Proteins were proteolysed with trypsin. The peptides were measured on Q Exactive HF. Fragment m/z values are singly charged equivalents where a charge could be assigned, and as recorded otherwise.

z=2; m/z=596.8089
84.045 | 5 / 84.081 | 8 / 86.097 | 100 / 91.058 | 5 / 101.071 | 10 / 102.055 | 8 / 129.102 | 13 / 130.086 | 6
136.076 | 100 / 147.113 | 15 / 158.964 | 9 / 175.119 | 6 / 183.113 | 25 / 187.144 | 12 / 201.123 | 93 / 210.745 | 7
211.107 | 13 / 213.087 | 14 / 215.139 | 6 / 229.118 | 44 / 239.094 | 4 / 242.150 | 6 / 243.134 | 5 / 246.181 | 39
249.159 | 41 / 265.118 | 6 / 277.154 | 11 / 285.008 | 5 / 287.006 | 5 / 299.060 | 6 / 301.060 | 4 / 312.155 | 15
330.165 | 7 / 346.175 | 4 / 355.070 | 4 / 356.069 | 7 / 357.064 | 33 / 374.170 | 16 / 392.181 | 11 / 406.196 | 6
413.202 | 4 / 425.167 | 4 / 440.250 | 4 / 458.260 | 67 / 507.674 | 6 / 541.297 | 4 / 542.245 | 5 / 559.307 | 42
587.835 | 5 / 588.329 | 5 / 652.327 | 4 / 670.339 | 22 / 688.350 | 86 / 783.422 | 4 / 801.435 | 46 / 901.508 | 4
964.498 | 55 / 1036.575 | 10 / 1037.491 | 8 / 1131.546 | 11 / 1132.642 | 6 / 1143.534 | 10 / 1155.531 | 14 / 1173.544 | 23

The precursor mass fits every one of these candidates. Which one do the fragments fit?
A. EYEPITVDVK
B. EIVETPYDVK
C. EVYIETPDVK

Option C: EVYIETPDVK.

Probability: 99%
Fragment annotation: {"y1": 147.113, "y2": 246.181, "y4": 458.260, "y5": 559.307, "y6": 688.350, "y7": 801.435, "y8": 964.498, "b2": 229.118, "b3": 392.181, "y1-H2O": 129.102, "y1-NH3": 130.086, "y4-H2O": 440.250, "y5-H2O": 541.297, "y6-H2O": 670.339, "y7-H2O": 783.422, "b2-H2O": 211.107, "b3-H2O": 374.170, "a1": 102.055, "a2": 201.123, "int PD": 213.087, "int IE-CO": 215.139, "int IE": 243.134, "int YI-CO": 249.159, "int YI": 277.154, "int PDV": 312.155, "int YIE": 406.196, "int TPDV": 413.202, "imm. E-H2O": 84.045, "imm. K-NH3": 84.081, "imm. L/I": 86.097, "imm. Y": 136.076}